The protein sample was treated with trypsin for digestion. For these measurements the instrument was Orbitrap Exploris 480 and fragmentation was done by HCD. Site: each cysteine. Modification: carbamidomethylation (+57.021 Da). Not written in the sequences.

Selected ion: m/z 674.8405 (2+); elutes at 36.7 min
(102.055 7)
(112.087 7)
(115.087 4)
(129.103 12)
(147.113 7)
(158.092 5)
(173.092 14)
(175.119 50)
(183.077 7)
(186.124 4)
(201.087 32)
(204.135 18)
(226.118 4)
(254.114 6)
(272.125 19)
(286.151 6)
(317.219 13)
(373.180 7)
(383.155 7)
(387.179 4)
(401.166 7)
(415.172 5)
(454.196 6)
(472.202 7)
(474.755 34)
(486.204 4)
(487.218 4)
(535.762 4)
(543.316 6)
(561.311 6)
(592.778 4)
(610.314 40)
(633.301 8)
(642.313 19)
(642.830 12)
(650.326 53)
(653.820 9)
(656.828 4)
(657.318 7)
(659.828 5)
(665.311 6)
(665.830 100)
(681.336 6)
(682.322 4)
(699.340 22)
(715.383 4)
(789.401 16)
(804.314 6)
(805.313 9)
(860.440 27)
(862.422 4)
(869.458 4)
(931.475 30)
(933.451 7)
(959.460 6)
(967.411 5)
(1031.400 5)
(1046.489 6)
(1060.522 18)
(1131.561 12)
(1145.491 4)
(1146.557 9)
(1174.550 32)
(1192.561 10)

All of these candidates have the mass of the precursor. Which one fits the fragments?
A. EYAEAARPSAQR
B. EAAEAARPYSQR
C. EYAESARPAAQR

Candidate B.

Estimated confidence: 0.90
Labelled peaks: y1 175.119; y5 650.326; y8²⁺ 474.755; y11²⁺ 610.314; b2 201.087; b3 272.125; b4 401.166; b5 472.202; b7 699.340; b9 959.460; b10 1046.489; b11 1174.550; y1-NH3 158.092; y2-NH3 286.151; y3-NH3 373.180; y5-NH3 633.301; y6-NH3 789.401; y7-NH3 860.440; y8-NH3 931.475; y9-NH3 1060.522; y10-NH3 1131.561; b2-H2O 183.077; b3-H2O 254.114; b4-H2O 383.155; b5-H2O 454.196; b7-H2O 681.336; b7-NH3 682.322; a1 102.055; a2 173.092; a11 1146.557; prec-H2O²⁺ 665.830; Imm-R-NH3 112.087